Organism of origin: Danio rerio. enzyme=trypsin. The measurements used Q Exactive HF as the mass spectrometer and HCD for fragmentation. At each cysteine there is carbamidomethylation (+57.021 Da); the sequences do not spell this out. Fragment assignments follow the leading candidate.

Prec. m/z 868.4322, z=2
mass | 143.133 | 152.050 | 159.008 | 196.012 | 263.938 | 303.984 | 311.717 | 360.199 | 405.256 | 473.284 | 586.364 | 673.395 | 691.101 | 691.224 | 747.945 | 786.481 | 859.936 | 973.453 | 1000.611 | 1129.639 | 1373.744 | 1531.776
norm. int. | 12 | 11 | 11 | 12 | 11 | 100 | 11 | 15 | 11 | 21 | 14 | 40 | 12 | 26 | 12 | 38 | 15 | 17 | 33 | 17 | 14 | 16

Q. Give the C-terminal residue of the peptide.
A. Arginine [R].

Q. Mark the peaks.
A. 360.199 [y3] | 473.284 [y4] | 586.364 [y5] | 673.395 [y6] | 786.481 [y7] | 1000.611 [y9] | 1129.639 [y10] | 1373.744 [y12] | 1531.776 [y14]

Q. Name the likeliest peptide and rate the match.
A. GM(+15.99)GTDEETIISILANR (prob. 0.99)

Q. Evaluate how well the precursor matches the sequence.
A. That is an error of +2.3 ppm, since the calculated m/z is 868.4302.

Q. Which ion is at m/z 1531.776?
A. m/z 1531.776 represents y14, namely the last 14 residues (GTDEETIISILANR), charge 1+.

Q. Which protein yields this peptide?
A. Annexin (anxa13l, Q4VBH6), residues 29 to 44.